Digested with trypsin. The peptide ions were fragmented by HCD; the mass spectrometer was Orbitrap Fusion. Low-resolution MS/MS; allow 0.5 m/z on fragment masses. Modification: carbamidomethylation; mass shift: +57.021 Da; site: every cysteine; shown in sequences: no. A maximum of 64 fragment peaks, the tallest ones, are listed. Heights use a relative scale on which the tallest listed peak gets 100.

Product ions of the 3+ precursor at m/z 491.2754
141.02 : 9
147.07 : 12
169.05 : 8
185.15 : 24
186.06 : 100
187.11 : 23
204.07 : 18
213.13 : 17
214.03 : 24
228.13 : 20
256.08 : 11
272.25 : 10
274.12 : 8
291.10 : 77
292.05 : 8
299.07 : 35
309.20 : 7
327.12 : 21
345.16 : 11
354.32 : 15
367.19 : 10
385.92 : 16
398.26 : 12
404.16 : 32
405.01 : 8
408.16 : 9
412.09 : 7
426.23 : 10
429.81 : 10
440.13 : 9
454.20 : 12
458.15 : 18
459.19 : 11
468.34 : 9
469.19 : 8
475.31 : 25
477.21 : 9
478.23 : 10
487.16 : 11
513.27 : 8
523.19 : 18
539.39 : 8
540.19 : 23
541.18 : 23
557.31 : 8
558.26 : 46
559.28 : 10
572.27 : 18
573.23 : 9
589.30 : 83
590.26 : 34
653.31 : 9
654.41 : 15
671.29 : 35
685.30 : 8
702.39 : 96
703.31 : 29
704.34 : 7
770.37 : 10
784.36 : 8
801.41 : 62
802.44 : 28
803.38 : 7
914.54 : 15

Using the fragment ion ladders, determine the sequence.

The precursor, m/z 491.2754 with charge state 3+, has neutral mass 1470.804 Da.

In the y series, reading runs from the C-terminus and begins at water plus a proton (19.018):
y1 147.07: +128.05 = K/Q
y2 204.07: +57.00 = G
y3 291.10: +87.03 = S
y4 404.16: +113.06 = L/I
y5 475.31: +71.15 = A
y6 589.30: +113.99 = N
y7 702.39: +113.09 = L/I
y8 801.41: +99.02 = V
y9 914.54: +113.13 = L/I
Subtracting the last y ion from MH+: 557.27 = a gap that this step does not resolve

b series, read from the N-terminus, starting from a proton (1.007):
b2 214.03: +213.02 = possibly G + R, or N + V (order not shown)
b? 487.16: +273.13 = possibly C(+57.02) + L/I, or S + W (order not shown)
b? 558.26: +71.10 = A
b? 671.29: +113.03 = L/I
b? 770.37: +99.08 = V

Together the steps give (213.02 Da)(273.13 Da)ALVLNALSG(K/Q), with each open stretch written as its mass. L is written for L/I.

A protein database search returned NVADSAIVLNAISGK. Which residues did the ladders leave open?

213.02 = NV (calculated 213.111)
273.13 = ADS (calculated 273.096)
Calculated mass 1470.804 Da; observed 1470.804 Da.

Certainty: very strong, 99%
Fragment annotation: 147.07 is y1, 186.06 is a2 or y2-H2O, 204.07 is y2, 214.03 is b2, 274.12 is y3-NH3, 291.10 is y3, 327.12 is b7-H2O²⁺, 385.92 is b8²⁺, 404.16 is y4, 405.01 is y4 isotope, 458.15 is y9²⁺ or y5-NH3, 475.31 is y5, 487.16 is b5, 540.19 is b6-H2O, 558.26 is b6, 559.28 is b6 isotope, 572.27 is y6-NH3, 573.23 is y6-NH3 isotope, 589.30 is y6, 590.26 is y6 isotope, 653.31 is b7-H2O, 654.41 is b14-H2O²⁺, 671.29 is b7, 685.30 is y7-NH3, 702.39 is y7, 703.31 is y7 isotope, 770.37 is b8, 801.41 is y8, 802.44 is y8 isotope, 914.54 is y9